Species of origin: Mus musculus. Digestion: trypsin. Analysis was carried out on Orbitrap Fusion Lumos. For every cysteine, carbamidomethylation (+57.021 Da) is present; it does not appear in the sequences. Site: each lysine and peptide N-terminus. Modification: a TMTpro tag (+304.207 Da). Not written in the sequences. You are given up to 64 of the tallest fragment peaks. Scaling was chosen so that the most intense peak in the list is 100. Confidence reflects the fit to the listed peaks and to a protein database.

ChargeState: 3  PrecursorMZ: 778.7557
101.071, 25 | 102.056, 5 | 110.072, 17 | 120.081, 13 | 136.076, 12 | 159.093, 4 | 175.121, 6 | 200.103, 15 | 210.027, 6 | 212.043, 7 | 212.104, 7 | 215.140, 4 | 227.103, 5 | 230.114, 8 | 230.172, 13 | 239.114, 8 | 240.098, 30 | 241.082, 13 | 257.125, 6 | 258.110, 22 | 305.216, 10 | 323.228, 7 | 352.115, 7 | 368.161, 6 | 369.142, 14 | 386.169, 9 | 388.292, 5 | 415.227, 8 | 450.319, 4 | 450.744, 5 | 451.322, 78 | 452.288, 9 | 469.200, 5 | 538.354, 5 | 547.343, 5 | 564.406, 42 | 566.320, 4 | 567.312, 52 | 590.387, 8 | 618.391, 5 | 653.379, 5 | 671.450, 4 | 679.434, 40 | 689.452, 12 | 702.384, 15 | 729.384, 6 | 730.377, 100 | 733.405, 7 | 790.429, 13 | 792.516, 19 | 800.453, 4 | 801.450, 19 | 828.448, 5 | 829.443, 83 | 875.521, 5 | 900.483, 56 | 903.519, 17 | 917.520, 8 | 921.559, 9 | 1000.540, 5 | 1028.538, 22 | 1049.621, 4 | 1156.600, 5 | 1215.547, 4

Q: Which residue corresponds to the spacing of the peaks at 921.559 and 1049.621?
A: The spacing of 128.062 matches glutamine (Q), whose residue mass is 128.059.

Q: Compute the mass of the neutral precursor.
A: A neutral mass of 2333.245 Da follows from (m/z − 1.00728) × 3.

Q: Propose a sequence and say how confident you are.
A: FDYVAQQEQELDIK
ID confidence: confident, 99%
Not ruled out: none close

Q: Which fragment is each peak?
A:
Imm-Q	101.07
Imm-E	102.06
Imm-F	120.08
Imm-Y	136.08
internal AQ	200.10
internal QE-CO	230.11
internal QE-H2O	240.10
internal QQ	257.13
internal QE	258.11
whole tag	305.22
internal QQE	386.17
y1	451.32
b1	452.29
y2	564.41
b2	567.31
y3	679.43
a3	702.38
b3	730.38
y4	792.52
a4	801.45
b4	829.44
b5	900.48
y5	921.56
a6	1000.54
b6	1028.54
y6	1049.62
b7	1156.60
Looks chimeric with: ALTVPELTQQM[Oxidation]FDSK [z=3] - y2 538.35, b3 590.39, y3 653.38, b4 689.45, y4 800.45